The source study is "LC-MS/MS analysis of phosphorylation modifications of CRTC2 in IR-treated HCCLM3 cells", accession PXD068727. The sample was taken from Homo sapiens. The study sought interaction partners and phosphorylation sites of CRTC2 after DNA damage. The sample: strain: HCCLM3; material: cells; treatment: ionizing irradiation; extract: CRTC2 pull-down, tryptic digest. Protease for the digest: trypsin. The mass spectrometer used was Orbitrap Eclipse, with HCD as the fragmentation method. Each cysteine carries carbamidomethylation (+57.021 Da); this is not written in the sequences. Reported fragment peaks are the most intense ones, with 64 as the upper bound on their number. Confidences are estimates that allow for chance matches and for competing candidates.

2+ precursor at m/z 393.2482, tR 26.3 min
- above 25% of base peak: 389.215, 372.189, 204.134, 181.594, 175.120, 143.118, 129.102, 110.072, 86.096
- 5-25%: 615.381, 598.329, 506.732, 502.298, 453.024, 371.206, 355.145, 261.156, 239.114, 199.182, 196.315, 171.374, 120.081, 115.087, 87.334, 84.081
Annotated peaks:
204.134 → y2
261.156 → y3
389.215 → y4
502.298 → y5
615.381 → y6
129.102 → y1-H2O
371.206 → y4-H2O
372.189 → y4-NH3
143.118 → a2
84.081 → imm(K-NH3)
86.096 → imm(L/I)
Leading candidate: GIIIQGGK [0.99]
Monoisotopic mass: 784.4807 Da
Error: +1.5 ppm
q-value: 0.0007
Species: Homo sapiens
Observed mass: 784.482 Da
Residues the ladder does not order: G1-I2, G7-K8